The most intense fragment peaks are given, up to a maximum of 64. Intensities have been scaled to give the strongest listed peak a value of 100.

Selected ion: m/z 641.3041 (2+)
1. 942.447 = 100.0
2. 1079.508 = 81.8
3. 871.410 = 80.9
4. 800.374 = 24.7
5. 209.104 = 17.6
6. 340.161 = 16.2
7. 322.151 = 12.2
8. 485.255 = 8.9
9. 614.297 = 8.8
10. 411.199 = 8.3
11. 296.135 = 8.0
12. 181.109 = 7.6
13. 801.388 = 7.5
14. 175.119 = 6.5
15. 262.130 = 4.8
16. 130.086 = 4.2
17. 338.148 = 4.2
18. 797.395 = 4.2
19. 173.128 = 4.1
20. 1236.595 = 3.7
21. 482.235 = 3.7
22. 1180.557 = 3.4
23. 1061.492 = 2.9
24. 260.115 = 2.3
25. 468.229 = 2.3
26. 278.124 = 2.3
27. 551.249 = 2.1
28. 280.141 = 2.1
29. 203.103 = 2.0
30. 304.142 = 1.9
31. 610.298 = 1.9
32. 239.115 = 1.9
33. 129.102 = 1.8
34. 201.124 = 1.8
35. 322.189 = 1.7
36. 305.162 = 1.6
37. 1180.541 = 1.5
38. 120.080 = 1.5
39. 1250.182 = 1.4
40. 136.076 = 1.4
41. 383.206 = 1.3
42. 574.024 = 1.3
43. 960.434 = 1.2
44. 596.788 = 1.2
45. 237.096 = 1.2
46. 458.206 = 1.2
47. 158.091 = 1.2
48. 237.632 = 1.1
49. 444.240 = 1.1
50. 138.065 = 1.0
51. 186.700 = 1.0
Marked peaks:
  175.119 y1 +R
  322.189 y2 +F
  485.255 y3 +Y
  614.297 y4 +E
  800.374 y5 +W
  871.410 y6 +A
  942.447 y7 +A
  1079.508 y8 +H
  1180.557 y9 +T
  203.103 b2 +TT
  340.161 b3 +H
  411.199 b4 +A
  482.235 b5 +A
  158.091 y1-NH3
  305.162 y2-NH3
  468.229 y3-NH3
  1061.492 y8-H2O
  322.151 b3-H2O
  383.206 a4
  181.109 int(HA-CO)
  209.104 int(HA)
  239.115 int(TH)
  280.141 int(HAA)
  458.206 int(AAWE)
  120.080 imm. F
  136.076 imm. Y
Plausible peptides:
- TTHAAWEYFR 0.99
Modified residues: none
Chemical formula: C60H80N16O16
Theoretical neutral mass: 1280.5938 Da
Intensity explained: 86%
Observed mass: 1280.594 Da

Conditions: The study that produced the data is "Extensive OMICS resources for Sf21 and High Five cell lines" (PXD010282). Species in the dataset: Spodoptera frugiperda and Trichoplusia ni. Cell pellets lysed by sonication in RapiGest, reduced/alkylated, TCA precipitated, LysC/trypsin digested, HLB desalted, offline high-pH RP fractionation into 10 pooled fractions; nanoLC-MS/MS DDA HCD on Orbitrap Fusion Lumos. The sample: strain: High Five; material: cells; extract: tryptic peptides, high pH reversed-phase prefractionated; method: MaxQuant Andromeda peak list, HCD FTMS. Enzyme used for proteolysis: trypsin. Where isotope peaks gave a fragment's charge, it was converted to its singly charged m/z.